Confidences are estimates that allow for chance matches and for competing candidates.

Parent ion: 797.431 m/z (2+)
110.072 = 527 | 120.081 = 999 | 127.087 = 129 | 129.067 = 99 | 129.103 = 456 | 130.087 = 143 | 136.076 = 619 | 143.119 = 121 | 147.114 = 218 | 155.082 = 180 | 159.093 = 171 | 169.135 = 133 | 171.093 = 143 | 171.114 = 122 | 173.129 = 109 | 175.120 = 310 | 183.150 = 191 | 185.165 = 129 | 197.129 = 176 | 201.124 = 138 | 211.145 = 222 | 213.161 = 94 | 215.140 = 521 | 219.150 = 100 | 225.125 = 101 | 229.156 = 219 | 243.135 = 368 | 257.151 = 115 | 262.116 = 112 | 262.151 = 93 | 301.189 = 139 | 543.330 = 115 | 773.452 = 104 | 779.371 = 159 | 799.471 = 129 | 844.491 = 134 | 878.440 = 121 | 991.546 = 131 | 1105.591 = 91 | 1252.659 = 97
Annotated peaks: no ion series assigned
Interpretation: no confident match
Observed mass: 1592.847 Da

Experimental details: The digest was prepared with trypsin. Spectra were acquired by HCD fragmentation.